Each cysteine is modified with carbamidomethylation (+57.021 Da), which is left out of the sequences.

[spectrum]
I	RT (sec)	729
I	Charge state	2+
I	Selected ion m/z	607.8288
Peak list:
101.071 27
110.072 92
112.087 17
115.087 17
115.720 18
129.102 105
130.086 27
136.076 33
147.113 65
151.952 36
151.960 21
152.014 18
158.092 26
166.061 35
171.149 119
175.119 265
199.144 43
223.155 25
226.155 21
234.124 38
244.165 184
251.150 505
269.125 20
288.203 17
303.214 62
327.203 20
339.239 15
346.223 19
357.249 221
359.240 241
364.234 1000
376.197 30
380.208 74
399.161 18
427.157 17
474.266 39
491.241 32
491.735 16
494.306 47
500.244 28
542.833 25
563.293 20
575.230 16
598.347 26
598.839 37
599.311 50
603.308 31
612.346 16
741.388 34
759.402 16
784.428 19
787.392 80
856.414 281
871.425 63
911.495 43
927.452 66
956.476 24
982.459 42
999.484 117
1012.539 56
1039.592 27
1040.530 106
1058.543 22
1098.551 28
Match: VVQEREDALR
Estimated confidence: 0.99
Runners-up: none in contention
PTMs: none | Chemical formula: C50H87N17O18 | Calculated mass: 1213.6415 Da | Mass error: +1.3 ppm | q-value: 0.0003 | Protein match: Large ribosomal subunit protein uL29m (MRPL47, Q9HD33) | Residues: 145-154
Peak annotations: 856.41 is b7 | 175.12 is y1 | 359.24 is y3 | 171.15 is a2 | 999.48 is y8-NH3 | 1040.53 is b9 | 380.21 is y6++ | 927.45 is b8 | 871.43 is y7-NH3 | 1012.54 is a9 | 599.31 is parent-NH3++ | 199.14 is b2 | 474.27 is y4 | 741.39 is b6 | 603.31 is y5 | 1098.55 is y9-NH3 | 500.24 is y8-NH3++ | 101.07 is imm Q | 158.09 is y1-NH3 | 327.20 is b3 | 288.20 is y2 | 112.09 is imm R-NH3 | 612.35 is b5 | 759.40 is y6

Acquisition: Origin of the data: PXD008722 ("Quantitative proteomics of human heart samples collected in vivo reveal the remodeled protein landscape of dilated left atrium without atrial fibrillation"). Sample source (organism): Homo sapiens. Enzyme used for proteolysis: trypsin. Instrument = Q Exactive; fragmentation = HCD.